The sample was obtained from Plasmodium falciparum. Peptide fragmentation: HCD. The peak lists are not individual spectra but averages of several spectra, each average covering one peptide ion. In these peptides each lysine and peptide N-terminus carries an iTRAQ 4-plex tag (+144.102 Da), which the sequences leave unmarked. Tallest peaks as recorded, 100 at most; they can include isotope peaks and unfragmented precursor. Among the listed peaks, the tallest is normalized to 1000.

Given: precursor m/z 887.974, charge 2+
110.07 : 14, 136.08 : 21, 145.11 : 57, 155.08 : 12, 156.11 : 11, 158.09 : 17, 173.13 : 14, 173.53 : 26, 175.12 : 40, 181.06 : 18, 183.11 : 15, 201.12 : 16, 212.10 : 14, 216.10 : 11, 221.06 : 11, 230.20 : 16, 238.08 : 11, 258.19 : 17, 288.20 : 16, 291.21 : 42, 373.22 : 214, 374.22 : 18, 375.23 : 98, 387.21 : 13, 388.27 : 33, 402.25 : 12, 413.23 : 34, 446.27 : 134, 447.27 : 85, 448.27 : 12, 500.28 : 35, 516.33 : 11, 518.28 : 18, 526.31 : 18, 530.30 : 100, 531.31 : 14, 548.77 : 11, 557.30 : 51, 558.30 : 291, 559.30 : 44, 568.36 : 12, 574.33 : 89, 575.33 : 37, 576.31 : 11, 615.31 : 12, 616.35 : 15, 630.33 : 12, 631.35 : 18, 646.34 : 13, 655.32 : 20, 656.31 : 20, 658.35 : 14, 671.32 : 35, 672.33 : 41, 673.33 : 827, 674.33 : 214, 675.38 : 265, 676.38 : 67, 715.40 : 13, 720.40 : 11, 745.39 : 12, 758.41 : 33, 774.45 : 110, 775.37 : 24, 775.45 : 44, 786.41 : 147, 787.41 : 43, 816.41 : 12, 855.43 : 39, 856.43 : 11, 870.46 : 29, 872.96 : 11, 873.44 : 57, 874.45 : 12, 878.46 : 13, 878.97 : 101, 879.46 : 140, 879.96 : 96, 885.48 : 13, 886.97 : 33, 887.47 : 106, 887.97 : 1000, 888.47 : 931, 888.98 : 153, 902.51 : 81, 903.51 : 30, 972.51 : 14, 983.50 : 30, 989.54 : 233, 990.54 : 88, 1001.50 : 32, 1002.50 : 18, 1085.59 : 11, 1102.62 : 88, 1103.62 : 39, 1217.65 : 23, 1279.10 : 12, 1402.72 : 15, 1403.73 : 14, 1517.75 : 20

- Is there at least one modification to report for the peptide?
  No, nothing to report.

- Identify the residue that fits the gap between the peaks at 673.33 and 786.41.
  The step is 113.08; leucine or isoleucine (L/I) has residue mass 113.08 and matches it.

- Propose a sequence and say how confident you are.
  IDGQDISQVTQASLR 99%

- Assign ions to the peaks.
  175.12 y1 +R; 288.20 y2 +L; 375.23 y3 +S; 446.27 y4 +A; 574.33 y5 +Q; 675.38 y6 +T; 774.45 y7 +V; 902.51 y8 +Q; 989.54 y9 +S; 1102.62 y10 +I; 1217.65 y11 +D; 1402.72 y13 +GQ; 1517.75 y14 +D; 258.19 b1 +I; 373.22 b2 +D; 558.30 b4 +GQ; 673.33 b5 +D; 786.41 b6 +I; 873.44 b7 +S; 1001.50 b8 +Q; 158.09 y1-NH3; 557.30 y5-NH3; 658.35 y6-NH3; 885.48 y8-NH3; 972.51 y9-NH3; 1085.59 y10-NH3; 655.32 b5-H2O; 656.31 b5-NH3; 855.43 b7-H2O; 983.50 b8-H2O; 230.20 a1; 402.25 a3; 530.30 a4; 758.41 a6; 878.97 p-H2O 2+; 879.46 p-NH3 2+; 887.97 p 2+; 173.13 int IS-CO; 183.11 int IS-H2O; 201.12 int IS; 216.10 int SQ; 145.11 intact tag; 374.22 b2 M+1; 447.27 y4 M+1; 448.27 y4 M+2; 531.31 a4 M+1; 559.30 b4 M+1; 575.33 y5 M+1; 674.33 b5 M+1; 676.38 y6 M+1; 775.45 y7 M+1; 787.41 b6 M+1; 856.43 b7-H2O M+1; 874.45 b7 M+1; 879.96 p-NH3 2+ M+1; 888.47 p 2+ M+1; 888.98 p 2+ M+2; 903.51 y8 M+1; 990.54 y9 M+1; 1002.50 b8 M+1; 1103.62 y10 M+1; 1403.73 y13 M+1

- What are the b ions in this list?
  b1, b2, b4, b5, b6, b7 and b8.

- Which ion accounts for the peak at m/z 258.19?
  You are looking at b1 at m/z 258.19, which corresponds to the first residue (I), charge 1+.

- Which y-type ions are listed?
  y1, y2, y3, y4, y5, y6, y7, y8, y9, y10, y11, y13 and y14.